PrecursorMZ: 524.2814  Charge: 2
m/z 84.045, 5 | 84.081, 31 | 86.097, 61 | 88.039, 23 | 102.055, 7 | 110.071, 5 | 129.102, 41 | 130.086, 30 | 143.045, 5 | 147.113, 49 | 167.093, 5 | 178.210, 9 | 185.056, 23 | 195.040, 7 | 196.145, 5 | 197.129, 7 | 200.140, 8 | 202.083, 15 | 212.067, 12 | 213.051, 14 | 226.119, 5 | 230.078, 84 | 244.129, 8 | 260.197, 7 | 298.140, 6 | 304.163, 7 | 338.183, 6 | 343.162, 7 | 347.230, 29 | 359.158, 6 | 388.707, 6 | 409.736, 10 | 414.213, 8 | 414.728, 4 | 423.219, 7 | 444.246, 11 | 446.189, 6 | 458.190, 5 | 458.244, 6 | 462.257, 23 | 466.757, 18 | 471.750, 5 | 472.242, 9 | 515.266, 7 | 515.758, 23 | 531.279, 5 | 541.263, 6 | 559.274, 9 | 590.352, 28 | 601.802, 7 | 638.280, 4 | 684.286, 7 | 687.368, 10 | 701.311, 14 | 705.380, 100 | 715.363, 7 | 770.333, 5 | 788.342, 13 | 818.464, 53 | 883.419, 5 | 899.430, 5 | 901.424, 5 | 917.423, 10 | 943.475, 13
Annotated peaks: 84.081 is imm(K-NH3) | 86.097 is imm(L/I) | 129.102 is y1-H2O | 130.086 is y1-NH3 | 147.113 is y1 | 185.056 is b2-H2O | 343.162 is INN[+0.9840] internal | 347.230 is y3 | 359.158 is b3 | 414.728 is y7-NH3++ | 444.246 is y4-H2O | 462.257 is y4 | 471.750 is y8-H2O++ | 472.242 is b4 | 515.266 is precursor-H2O++ | 515.758 is precursor-NH3++ | 559.274 is y5-NH3 | 684.286 is b6-NH3 | 701.311 is b6 | 883.419 is b8-H2O | 901.424 is b8 | 943.475 is y8-NH3
Matches:
1. SN[+0.9840]RINN[+0.9840]TVK 45%
2. SNRIN[+0.9840]N[+0.9840]TVK 40%
3. something unlisted 15%
Localization is not certain.
Precursor neutral mass: 1046.548 Da

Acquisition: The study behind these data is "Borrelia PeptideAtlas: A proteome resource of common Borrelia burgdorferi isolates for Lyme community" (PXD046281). Material from Borreliella burgdorferi was analysed. Conditions of this sample: run type: fraction series; strain: B31-5A4; extract: total proteome, high pH reversed-phase fractionation; fraction: fraction 5.